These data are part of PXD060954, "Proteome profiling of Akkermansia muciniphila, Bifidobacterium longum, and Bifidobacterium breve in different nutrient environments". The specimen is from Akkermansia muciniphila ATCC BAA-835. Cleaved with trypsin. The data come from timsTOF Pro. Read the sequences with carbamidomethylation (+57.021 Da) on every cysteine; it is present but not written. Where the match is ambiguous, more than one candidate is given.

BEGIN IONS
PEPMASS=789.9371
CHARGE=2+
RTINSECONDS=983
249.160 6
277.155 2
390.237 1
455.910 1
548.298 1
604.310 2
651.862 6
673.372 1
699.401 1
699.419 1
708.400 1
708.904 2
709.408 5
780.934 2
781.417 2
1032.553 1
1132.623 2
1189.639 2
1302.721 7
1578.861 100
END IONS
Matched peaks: 249.160 -> a2; 277.155 -> b2; 390.237 -> b3; 548.298 -> b5; 604.310 -> y5; 651.862 -> y12 2+; 673.372 -> b12 2+; 699.401 -> y13-H2O 2+; 708.400 -> y13 2+; 708.904 -> y13 2+ isotope; 780.934 -> precursor-H2O 2+; 781.417 -> precursor-NH3 2+; 1132.623 -> y10; 1189.639 -> y11; 1302.721 -> y12; 1578.861 -> precursor
Best match: YLLGTSIARPCISK 99%
Mods: only the fixed ones
Molecular formula: C70H119N19O20S
Theoretical neutral mass: 1577.8599 Da
Matched intensity: 94%
Backbone bonds with an ion: 7 of 13
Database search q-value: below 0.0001
Protein match: Argininosuccinate synthase (argG, B2UP27)
Position in protein: 84-97
Organism: Akkermansia muciniphila
Neutral mass: 1577.860 Da